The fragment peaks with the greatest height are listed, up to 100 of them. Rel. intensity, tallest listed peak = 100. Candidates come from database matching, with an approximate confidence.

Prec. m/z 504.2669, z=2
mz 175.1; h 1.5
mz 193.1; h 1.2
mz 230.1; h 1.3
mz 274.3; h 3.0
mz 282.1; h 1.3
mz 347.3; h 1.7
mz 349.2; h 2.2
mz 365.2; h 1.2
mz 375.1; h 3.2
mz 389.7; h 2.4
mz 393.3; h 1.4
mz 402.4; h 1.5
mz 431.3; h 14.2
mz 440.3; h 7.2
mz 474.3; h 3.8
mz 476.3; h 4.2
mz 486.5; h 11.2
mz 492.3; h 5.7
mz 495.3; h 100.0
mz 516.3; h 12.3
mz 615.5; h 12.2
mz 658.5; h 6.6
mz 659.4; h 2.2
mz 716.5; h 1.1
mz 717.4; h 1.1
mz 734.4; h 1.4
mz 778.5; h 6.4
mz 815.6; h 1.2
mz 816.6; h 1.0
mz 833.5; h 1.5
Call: AGTYVNQVR
How sure: confident
Mods: none | Molecular formula: C43H70N14O14 | Calculated mass: 1006.5196 Da | Precursor error: -0.3 ppm | Share of listed intensity explained: 81% | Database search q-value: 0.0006 | Source protein: 5' nucleotidase family protein (NWMN_0894, A0A0H3K7Y8) | Species: Staphylococcus aureus | Neutral mass: 1006.519 Da
What each peak is: [(274.3, "y2"), (516.3, "y4"), (615.5, "y5"), (778.5, "y6"), (389.7, "y6++"), (440.3, "y7++"), (393.3, "b4"), (492.3, "b5"), (734.4, "b7"), (833.5, "b8"), (431.3, "y7-H2O++"), (375.1, "b4-H2O"), (474.3, "b5-H2O"), (495.3, "prec-H2O++")]

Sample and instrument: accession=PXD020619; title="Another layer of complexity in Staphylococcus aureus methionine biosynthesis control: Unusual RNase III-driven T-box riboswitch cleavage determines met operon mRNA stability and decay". The specimen is from Staphylococcus aureus subsp. aureus str. Newman. Conditions of this sample: strain: Newman; material: cells; medium: chemically defined medium without methionine; treatment: methionine addition after methionine deprivation; dose: 10 mM methionine. Proteolysis: trypsin. Fragments were measured at unit resolution, so match them within 0.5 m/z.